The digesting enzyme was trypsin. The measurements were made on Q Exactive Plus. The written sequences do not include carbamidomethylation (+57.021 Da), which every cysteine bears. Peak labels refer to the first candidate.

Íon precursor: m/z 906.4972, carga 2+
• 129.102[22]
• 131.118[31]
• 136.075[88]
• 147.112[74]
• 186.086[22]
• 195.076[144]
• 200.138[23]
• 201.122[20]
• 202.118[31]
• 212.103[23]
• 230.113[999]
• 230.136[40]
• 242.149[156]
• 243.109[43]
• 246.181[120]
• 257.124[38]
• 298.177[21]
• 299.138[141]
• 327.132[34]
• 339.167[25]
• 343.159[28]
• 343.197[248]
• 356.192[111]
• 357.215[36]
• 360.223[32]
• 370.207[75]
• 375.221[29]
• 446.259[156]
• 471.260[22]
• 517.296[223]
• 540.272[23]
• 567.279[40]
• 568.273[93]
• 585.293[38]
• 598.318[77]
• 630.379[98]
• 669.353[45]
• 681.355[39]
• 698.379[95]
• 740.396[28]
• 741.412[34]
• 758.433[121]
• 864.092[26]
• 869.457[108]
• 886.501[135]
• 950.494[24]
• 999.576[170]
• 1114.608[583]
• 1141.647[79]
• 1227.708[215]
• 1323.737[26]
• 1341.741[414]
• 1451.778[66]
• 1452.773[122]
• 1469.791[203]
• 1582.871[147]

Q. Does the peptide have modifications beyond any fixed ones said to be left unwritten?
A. No, none to report.

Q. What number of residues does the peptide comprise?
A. 16 residues in total.

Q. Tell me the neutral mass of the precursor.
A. The expression (m/z − 1.00728) × 2 evaluates to 1810.980 Da.

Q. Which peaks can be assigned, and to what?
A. 147.112 = y(1) +K | 246.181 = y(2) +V | 375.221 = y(3) +E | 446.259 = y(4) +A | 517.296 = y(5) +A | 630.379 = y(6) +L | 758.433 = y(7) +Q | 886.501 = y(8) +Q | 999.576 = y(9) +I | 1114.608 = y(10) +D | 1227.708 = y(11) +I | 1341.741 = y(12) +N | 1469.791 = y(13) +Q | 1582.871 = y(14) +I | 230.113 = b(2) +TQ | 343.197 = b(3) +I | 471.260 = b(4) +Q | 585.293 = b(5) +N | 698.379 = b(6) +I | 129.102 = y(1)-H2O | 357.215 = y(3)-H2O | 741.412 = y(7)-NH3 | 869.457 = y(8)-NH3 | 1323.737 = y(12)-H2O | 1451.778 = y(13)-H2O | 1452.773 = y(13)-NH3 | 212.103 = b(2)-H2O | 567.279 = b(5)-H2O | 568.273 = b(5)-NH3 | 681.355 = b(6)-NH3 | 202.118 = a(2) | 242.149 = int. QI | 243.109 = int. QN | 257.124 = int. QQ | 343.159 = int. NID | 356.192 = int. IQN | 370.207 = int. QIQ

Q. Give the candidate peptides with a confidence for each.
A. TQIQNIDIQQLAAEVK - near certain

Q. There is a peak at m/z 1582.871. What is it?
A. It is y(14) at m/z 1582.871: the last 14 residues (IQNIDIQQLAAEVK), charge 1+.

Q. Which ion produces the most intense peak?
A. The peak at m/z 230.113 belongs to b(2), i.e. the first 2 residues (TQ), charge 1+.

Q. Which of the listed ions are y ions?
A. y1, y2, y3, y4, y5, y6, y7, y8, y9, y10, y11, y12, y13 and y14.

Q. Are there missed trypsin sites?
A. None were missed.